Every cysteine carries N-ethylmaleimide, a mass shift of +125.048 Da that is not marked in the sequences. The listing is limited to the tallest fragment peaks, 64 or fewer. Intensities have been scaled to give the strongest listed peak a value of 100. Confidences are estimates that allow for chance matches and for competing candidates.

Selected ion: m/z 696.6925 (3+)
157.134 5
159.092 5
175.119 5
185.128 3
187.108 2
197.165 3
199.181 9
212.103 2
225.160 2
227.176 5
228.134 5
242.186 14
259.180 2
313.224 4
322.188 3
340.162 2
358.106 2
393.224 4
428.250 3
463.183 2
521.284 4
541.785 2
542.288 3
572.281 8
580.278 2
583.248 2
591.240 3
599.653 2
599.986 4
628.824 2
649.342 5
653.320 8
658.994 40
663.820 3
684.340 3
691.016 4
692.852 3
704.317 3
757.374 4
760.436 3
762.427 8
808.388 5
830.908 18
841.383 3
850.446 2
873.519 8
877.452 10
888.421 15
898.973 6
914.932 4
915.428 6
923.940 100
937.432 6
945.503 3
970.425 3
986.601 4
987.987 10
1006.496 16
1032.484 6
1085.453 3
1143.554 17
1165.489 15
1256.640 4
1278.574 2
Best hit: IKADFEQLHEDLQQAFR (0.99)
Mods: none
Theoretical neutral mass: 2087.0436 Da
Precursor error: +5.8 ppm
Precursor neutral mass: 2087.056 Da
Order taken from the database: none
Assignments: y1 = 175.119, b2-NH3 = 225.160, b2 = 242.186, b3 = 313.224, y2 = 322.188, y3 = 393.224, b4 = 428.250, internal-ADFE = 463.183, y4 = 521.284, b9++ = 541.785, y9++ = 572.281, y10++ = 628.824, y5 = 649.342, y16+++ = 658.994, b11++ = 663.820, y11-NH3++ = 684.340, precursor-NH3+++ = 691.016, y11++ = 692.852, y12++ = 757.374, y6 = 762.427, y13++ = 830.908, y7 = 877.452, y14++ = 888.421, y15-H2O++ = 914.932, y15-NH3++ = 915.428, y15++ = 923.940, b8 = 945.503, y16++ = 987.987, y8 = 1006.496, y9 = 1143.554, y10 = 1256.640

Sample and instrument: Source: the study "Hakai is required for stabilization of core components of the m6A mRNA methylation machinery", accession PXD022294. Sample source (organism): Drosophila melanogaster. The sample: strain: S2R+; material: cells; silac mix: Hakai knockdown (heavy) vs lacZ control knockdown (light), forward. Digested with trypsin. The measurements used Q Exactive Plus as the mass spectrometer and HCD for fragmentation.